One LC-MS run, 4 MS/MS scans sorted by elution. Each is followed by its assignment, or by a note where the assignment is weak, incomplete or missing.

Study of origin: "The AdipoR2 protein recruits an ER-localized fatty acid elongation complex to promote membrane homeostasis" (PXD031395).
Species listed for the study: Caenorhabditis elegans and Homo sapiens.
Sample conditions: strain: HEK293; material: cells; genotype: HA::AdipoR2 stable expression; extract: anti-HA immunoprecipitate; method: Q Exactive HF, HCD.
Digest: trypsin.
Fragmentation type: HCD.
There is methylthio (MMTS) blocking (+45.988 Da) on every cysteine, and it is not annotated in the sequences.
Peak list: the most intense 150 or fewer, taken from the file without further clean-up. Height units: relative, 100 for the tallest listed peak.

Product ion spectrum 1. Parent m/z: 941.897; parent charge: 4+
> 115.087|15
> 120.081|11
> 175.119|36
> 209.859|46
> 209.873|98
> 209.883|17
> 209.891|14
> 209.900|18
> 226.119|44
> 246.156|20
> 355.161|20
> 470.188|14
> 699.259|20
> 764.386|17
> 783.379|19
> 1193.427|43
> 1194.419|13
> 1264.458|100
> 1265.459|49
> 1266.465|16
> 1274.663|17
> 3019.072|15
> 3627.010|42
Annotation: imm(F) at 120.081, PQE internal at 355.161, PQED internal at 470.188, b6 at 699.259, y14^2 at 783.379, b10 at 1193.427, b11 at 1264.458, b11+i at 1265.459, b11+2i at 1266.465, y11 at 1274.663
Potential peptides:
- SSEEHEYSDEAPQEDEGFMGM(+15.99)SPLLQAHHAMEK via the M+2 peak | low

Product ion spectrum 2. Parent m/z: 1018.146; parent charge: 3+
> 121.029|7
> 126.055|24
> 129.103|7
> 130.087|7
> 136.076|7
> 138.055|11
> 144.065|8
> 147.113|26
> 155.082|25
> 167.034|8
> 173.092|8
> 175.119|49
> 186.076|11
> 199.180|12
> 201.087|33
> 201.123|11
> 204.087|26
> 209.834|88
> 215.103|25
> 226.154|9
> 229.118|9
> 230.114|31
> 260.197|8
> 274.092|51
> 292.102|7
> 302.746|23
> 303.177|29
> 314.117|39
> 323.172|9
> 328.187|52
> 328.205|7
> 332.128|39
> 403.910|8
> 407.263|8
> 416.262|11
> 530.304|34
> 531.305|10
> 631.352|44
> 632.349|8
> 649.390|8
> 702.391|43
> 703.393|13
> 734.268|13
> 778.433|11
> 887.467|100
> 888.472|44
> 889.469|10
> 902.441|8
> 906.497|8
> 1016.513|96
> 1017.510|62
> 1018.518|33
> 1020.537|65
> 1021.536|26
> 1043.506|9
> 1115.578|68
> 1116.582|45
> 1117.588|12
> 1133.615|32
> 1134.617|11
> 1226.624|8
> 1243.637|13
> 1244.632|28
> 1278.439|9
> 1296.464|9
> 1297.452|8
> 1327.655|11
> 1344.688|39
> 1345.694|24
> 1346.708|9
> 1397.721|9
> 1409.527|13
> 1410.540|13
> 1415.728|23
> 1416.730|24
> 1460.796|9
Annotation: PG internal at 155.082, a2 at 173.092, y1 at 175.119, b2 at 201.087, SL internal at 201.123, VE internal at 229.118, TQ internal at 230.114, y2 at 303.177, b3-H2O at 314.117, b3 at 332.128, y3 at 416.262, y4 at 530.304, y4+i at 531.305, y5 at 631.352, y6 at 702.391, y6+i at 703.393, b7 at 734.268, y8 at 887.467, y8+i at 888.472, y8+2i at 889.469, y9 at 1016.513, y9+i at 1017.510, y9+2i at 1018.518, y10 at 1115.578, y10+i at 1116.582, y10+2i at 1117.588, y11 at 1243.637, y11+i at 1244.632, b13-H2O at 1278.439, b13 at 1296.464, y12-NH3 at 1327.655, y12 at 1344.688, y12+i at 1345.694, y12+2i at 1346.708, y13-H2O at 1397.721, b14 at 1409.527, b14+i at 1410.540, y13 at 1415.728, y13+i at 1416.730
Potential peptides:
- EAMCPGVSGEDSSLLLATQVEGQATNLQR via the M+2 peak | very high

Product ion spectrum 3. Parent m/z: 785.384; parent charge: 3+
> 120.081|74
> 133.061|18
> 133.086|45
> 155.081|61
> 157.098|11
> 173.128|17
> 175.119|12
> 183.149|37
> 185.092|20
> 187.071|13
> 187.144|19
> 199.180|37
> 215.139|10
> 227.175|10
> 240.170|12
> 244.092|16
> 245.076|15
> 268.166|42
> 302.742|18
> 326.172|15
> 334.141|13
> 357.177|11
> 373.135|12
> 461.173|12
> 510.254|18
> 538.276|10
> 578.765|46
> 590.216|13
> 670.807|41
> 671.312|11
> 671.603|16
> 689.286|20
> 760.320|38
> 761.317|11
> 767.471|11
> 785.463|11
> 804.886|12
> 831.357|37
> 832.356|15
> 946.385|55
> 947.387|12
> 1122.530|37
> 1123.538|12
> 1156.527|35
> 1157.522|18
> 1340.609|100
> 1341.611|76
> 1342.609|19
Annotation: imm(F) at 120.081, PG internal at 155.081, PS-CO internal at 157.098, y1 at 175.119, PS internal at 185.092, DA internal at 187.071, a2 at 199.180, b2 at 227.175, QD internal at 244.092, DE internal at 245.076, PGI internal at 268.166, PLD internal at 326.172, LQD internal at 357.177, QDE internal at 373.135, y3 at 461.173, PSPLD internal at 510.254, y10^2 at 578.765, y4 at 590.216, y12^2 at 670.807, y12^2+i at 671.312, y5 at 689.286, y6 at 760.320, y6+i at 761.317, y7 at 831.357, y7+i at 832.356, y8 at 946.385, y8+i at 947.387, y10 at 1156.527, y10+i at 1157.522, y12 at 1340.609, y12+i at 1341.611, y12+2i at 1342.609
Potential peptides:
- LLQDEFPGIPSPLDAAVECHR via the M+1 peak | very high

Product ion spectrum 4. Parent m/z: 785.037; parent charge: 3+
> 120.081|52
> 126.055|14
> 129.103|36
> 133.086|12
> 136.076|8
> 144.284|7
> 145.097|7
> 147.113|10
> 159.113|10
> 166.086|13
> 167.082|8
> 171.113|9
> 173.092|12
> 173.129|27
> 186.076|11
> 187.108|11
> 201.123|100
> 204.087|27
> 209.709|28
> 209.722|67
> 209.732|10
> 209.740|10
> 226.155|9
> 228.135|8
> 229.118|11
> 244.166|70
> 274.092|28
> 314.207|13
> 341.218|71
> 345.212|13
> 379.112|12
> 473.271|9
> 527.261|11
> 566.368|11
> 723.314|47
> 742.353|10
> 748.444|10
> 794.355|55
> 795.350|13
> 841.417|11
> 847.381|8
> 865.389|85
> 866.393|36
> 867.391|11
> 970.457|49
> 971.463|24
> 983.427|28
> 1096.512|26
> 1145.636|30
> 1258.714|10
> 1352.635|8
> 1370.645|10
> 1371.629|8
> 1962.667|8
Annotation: imm(F) at 120.081, y1-H2O at 129.103, AT-CO internal at 145.097, y1 at 147.113, SV-CO internal at 159.113, VA internal at 171.113, AT internal at 173.092, SV internal at 187.108, a2 at 201.123, y2-H2O at 226.155, y4-H2O^2 at 228.135, b2 at 229.118, y2 at 244.166, y3 at 345.212, TCQ internal at 379.112, y4 at 473.271, FLHE internal at 527.261, y6 at 723.314, y7 at 794.355, b7 at 841.417, y8-H2O at 847.381, y8 at 865.389, y8+i at 866.393, y8+2i at 867.391, b8 at 970.457, b8+i at 971.463, b12-H2O at 1370.645, b12-NH3 at 1371.629
Potential peptides:
- DLNTFLHEPFSSVAATCQTPK via the M+1 peak | very high